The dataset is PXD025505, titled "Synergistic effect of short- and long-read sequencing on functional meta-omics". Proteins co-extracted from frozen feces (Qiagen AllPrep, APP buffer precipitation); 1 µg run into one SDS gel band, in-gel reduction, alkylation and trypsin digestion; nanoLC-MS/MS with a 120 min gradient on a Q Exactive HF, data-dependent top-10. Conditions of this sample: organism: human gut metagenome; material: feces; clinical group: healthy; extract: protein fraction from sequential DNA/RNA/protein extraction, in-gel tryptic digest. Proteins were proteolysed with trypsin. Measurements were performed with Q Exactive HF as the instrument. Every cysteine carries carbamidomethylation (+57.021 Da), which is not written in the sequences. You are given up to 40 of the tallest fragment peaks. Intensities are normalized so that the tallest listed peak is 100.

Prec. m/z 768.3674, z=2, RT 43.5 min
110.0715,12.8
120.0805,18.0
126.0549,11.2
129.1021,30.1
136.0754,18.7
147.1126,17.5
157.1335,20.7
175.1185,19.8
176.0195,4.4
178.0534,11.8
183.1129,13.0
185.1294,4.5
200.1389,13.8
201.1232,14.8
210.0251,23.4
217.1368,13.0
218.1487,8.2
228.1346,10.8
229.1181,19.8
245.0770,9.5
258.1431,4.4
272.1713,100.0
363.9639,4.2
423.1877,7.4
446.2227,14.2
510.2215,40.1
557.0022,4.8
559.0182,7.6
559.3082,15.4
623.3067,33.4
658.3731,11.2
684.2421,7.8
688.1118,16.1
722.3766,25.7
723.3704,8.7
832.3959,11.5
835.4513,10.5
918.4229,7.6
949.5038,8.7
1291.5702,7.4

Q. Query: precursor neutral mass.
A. Using (m/z − 1.00728) × 2, the mass is 1534.720 Da.

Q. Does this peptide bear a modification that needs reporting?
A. Yes, the peptide carries oxidation on M11.

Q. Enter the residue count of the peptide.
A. Length: 13 residues.

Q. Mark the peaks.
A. 147.11 y1 | 423.19 y3 | 510.22 y4 | 623.31 y5 | 722.38 y6 | 835.45 y7 | 949.50 y8 | 229.12 b2 | 129.10 y1-H2O | 258.14 y2-H2O | 446.22 y4-CH4SO | 559.31 y5-CH4SO | 658.37 y6-CH4SO | 684.24 b6-NH3 | 201.12 a2

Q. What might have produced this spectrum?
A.
1) IDEDNNLVISM[Oxidation]EK (confidence 0.99)

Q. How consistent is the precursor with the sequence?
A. Using the theoretical m/z of 768.3665, one obtains an error of +1.1 ppm.

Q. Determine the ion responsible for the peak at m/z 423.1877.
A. You are looking at y3 at m/z 423.1877, which corresponds to the last 3 residues (MEK), charge 1+.

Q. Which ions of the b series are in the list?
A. b2.

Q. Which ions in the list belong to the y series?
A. y1, y3, y4, y5, y6, y7 and y8.